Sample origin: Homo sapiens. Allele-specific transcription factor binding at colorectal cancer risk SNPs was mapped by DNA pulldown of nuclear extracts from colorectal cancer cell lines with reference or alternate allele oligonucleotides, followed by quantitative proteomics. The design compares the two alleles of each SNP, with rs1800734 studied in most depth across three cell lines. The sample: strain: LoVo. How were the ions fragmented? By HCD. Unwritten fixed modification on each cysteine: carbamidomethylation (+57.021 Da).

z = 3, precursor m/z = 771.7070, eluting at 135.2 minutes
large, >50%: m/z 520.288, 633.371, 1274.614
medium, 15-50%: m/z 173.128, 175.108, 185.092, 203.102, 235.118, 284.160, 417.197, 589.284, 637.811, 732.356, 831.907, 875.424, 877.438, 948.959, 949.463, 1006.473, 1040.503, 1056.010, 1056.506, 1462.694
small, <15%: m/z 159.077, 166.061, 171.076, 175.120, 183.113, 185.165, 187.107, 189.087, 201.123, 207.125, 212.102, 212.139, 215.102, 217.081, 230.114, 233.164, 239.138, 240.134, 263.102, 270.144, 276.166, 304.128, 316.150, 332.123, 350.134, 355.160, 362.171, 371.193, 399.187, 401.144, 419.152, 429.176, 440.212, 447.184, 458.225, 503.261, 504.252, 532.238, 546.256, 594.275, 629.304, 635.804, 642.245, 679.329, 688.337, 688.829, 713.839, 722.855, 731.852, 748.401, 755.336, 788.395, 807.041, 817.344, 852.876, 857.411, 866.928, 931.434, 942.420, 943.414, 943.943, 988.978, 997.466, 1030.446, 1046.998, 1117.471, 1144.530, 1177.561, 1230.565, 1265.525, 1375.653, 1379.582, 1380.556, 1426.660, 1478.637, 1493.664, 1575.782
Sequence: TTVDFSSISTPHYEDIPFTR (confidence 0.99)
Mods: none
Mass error: +1.3 ppm
Matched intensity: 82%
Protein match: Peroxisome proliferator-activated receptor gamma (PPARG, P37231)
Taxon: Homo sapiens
Measured neutral mass: 2312.099 Da
Peak assignments: 171.08 (ST-18 internal); 173.13 (TV-28 internal); 175.11 (a(2)); 175.12 (y(1)); 183.11 (TV-18 internal); 185.09 (b(2)-18); 187.11 (VD-28 internal); 189.09 (ST internal); 201.12 (TV internal); 203.10 (b(2)); 207.13 (PH-28 internal); 215.10 (VD internal); 235.12 (PH internal); 263.10 (DF internal); 276.17 (y(2)); 284.16 (b(3)-18); 316.15 (TVD internal); 332.12 (DFS-18 internal); 350.13 (DFS internal); 362.17 (VDF internal); 399.19 (b(4)-18); 417.20 (b(4)); 503.26 (y(4)-17); 520.29 (y(4)); 546.26 (b(5)-18); 589.28 (y(9)^2+); 629.30 (y(10)-17^2+); 633.37 (y(5)); 637.81 (y(10)^2+); 679.33 (y(11)-18^2+); 688.34 (y(11)^2+); 731.85 (y(12)^2+); 732.36 (y(12)^2+ iso1); 748.40 (y(6)); 755.34 (PHYEDI internal); 788.40 (y(13)^2+); 831.91 (y(14)^2+); 875.42 (y(15)^2+); 877.44 (y(7)); 948.96 (y(16)^2+); 949.46 (y(16)^2+ iso1); 997.47 (y(17)-18^2+); 1006.47 (y(17)^2+); 1040.50 (y(8)); 1047.00 (y(18)-18^2+); 1056.01 (y(18)^2+); 1056.51 (y(18)^2+ iso1); 1177.56 (y(9)); 1274.61 (y(10)); 1375.65 (y(11)); 1462.69 (y(12)); 1575.78 (y(13))